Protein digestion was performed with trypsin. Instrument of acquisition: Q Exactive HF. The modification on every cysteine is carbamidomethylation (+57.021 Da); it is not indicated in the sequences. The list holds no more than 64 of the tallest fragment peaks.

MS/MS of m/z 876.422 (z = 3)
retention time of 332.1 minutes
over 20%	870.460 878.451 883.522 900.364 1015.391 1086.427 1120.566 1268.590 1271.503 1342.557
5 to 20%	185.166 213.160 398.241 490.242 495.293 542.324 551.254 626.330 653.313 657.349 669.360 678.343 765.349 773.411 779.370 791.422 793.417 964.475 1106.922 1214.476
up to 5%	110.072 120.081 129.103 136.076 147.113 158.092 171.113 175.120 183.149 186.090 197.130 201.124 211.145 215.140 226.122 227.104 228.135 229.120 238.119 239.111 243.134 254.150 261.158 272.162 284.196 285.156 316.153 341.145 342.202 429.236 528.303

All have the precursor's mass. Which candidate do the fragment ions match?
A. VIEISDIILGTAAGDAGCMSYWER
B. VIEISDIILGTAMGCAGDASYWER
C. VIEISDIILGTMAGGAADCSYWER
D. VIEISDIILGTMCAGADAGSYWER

Option C: VIEISDIILGTMAGGAADCSYWER. Match counts for b and y ions: 8 for A, 10 for B, 14 for C and 9 for D.

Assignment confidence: 98%
Peak annotations: 175.120 y1, 490.242 y3, 653.313 y4, 900.364 y6, 1015.391 y7, 1086.427 y8, 1214.476 y10, 1271.503 y11, 1342.557 y12, 213.160 b2, 342.202 b3, 542.324 b5, 657.349 b6, 883.522 b8, 158.092 y1-NH3, 185.166 a2, 171.113 int. LG, 186.090 int. AGG, 201.124 int. IS, 215.140 int. IE-CO, 229.120 int. DI, 243.134 int. IE, 254.150 int. LGT-H2O, 272.162 int. LGT, 284.196 int. ILG, 316.153 int. ISD, 429.236 int. ISDI, 136.076 Imm-Y